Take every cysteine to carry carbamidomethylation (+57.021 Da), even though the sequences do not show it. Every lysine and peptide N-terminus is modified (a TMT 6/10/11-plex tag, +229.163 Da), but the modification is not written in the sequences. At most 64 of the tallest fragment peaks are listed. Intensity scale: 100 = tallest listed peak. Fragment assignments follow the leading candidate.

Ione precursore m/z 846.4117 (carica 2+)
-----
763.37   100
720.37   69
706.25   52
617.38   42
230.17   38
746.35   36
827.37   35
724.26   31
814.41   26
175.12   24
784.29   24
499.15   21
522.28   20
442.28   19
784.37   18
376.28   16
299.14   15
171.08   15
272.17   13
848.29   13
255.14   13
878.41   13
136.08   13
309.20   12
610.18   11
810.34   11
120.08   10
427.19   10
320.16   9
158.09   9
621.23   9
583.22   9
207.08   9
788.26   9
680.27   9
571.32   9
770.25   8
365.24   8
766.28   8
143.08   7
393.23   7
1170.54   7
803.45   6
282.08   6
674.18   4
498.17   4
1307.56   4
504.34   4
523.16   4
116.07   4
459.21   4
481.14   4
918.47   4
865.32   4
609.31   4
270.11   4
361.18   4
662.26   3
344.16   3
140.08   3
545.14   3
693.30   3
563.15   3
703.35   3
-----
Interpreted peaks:
  175.12 y1
  272.17 y2
  442.28 y4
  571.32 y5
  814.41 y8
  1170.54 y12
  393.23 b1
  522.28 b2
  609.31 b3
  878.41 b6
  1307.56 b11
  158.09 y1-NH3
  255.14 y2-NH3
  365.24 a1
  270.11 GPD internal
  136.08 immonium Y
  230.17 intact tag
Top candidate: YESGPDGGEEGIPR
Est. probability: 0.99
Monoisotopic mass: 1690.8001 Da
Precursor mass error: +5.1 ppm
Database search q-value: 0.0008
Source protein: Kinesin light chain (Klc1, Q7M6Z7)
Position in protein: 531-544
Organism: Mus musculus
Residues whose order the peaks leave open: G4-D6, G7-E9

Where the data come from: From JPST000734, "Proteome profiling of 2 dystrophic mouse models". Sample species: Mus musculus. Sample conditions: strain: C57BL/6 background; material: tibialis anterior muscle; health: mixed: healthy and Duchenne muscular dystrophy models; multiplexed genotypes: wild type, mdx, mdx52 (3 mice each); fraction: IEF fraction 13. The protein sample was treated with trypsin for digestion. Recorded with HCD fragmentation (instrument: Q Exactive).